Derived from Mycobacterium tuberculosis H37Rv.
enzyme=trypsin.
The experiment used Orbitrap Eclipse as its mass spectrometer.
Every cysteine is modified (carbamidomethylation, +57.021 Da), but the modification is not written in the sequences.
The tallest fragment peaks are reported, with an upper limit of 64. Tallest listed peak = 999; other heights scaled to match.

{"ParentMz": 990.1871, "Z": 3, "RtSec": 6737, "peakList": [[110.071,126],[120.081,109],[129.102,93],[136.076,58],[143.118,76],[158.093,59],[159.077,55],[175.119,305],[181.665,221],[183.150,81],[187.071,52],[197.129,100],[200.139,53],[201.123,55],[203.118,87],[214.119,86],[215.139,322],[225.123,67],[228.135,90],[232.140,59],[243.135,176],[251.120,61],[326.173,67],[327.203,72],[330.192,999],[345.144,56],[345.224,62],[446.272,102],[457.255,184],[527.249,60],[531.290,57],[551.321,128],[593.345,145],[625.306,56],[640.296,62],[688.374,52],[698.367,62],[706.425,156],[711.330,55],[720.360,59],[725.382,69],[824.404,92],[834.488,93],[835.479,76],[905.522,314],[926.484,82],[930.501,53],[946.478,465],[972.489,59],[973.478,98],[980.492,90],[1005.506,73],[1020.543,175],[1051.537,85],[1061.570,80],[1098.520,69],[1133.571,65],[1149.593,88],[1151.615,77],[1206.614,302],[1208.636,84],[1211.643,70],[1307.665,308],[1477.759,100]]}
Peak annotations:
110.071: imm. H
120.081: imm. F
136.076: imm. Y
158.093: y1-NH3
159.077: int(TG)
175.119: y1
187.071: int(GE)
200.139: int(NL-CO)
214.119: int(VN)
215.139: a2
225.123: b2-H2O
228.135: int(NL)
243.135: b2
327.203: int(LVN)
345.224: y3
446.272: y4
531.290: b10(2+)
551.321: b5-H2O
593.345: y5
706.425: y6
834.488: y7
905.522: y8
1020.543: y9
1051.537: y20(2+)
1061.570: b10
1149.593: y10
1206.614: y11
1307.665: y12
1477.759: y14
Proposed peptide: ELVNLINAHGPYAVGITGEDAQLFTAVR
Posterior probability: 99%
Modified residues: none | Elemental formula: C133H210N36O41 | Monoisotopic mass: 2967.5454 Da | Matched intensity: 48% | Bonds covered: 15 of 27 | Species: Mycobacterium tuberculosis | Residues whose order the peaks leave open: E1-L2, V3-A8, H9-G10, P11-V14, G15-I16, A26-V27